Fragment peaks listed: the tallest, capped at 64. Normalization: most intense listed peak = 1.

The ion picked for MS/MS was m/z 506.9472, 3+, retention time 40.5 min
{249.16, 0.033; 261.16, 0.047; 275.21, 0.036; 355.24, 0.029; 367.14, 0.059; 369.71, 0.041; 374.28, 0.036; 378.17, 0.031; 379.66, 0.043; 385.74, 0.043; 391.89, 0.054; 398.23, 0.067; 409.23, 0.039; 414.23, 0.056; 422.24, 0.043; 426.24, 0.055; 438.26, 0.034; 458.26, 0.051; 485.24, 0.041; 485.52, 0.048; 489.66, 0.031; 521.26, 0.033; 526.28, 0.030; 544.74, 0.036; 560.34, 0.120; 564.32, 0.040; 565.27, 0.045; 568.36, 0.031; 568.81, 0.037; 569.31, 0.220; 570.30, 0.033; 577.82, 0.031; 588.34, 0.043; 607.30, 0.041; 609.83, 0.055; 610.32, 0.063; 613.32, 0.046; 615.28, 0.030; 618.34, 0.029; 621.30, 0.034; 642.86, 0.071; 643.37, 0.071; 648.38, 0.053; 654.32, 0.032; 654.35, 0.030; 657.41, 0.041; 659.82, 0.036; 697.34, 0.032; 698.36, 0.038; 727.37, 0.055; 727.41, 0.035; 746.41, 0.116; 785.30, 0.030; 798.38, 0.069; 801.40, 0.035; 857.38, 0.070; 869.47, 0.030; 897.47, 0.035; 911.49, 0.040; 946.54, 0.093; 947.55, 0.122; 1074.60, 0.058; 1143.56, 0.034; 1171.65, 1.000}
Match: AYIPQSLWADVKK
Posterior probability: 99%
Modifications: none; Monoisotopic mass: 1517.8242 Da; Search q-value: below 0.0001; Protein match: L-glutamate gamma-semialdehyde dehydrogenase (pruA, A0A3M7TFQ5); Organism: Chryseobacterium nematophagum; Residues the ladder does not order: A1-Y2, S6-L7, A9-D10
Fragment ions:
ion	m/z
y2	275.21
y3	374.28
y5	560.34
y6	746.41
y8	946.54
y9	1074.60
y10	1171.65
y11²⁺	642.86
y10-NH3²⁺	577.82
internal IPQS	426.24

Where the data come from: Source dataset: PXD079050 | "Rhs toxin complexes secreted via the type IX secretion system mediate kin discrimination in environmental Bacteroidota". The sample analysed here came from Chryseobacterium nematophagum. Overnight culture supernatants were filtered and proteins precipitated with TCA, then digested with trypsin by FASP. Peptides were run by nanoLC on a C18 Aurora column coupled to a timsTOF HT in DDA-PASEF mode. Recorded for this sample: material: culture supernatant (secreted proteins); genotype: wild type; time: overnight culture; extract: TCA precipitation. The digest was prepared with trypsin. The instrument in this experiment was timsTOF HT.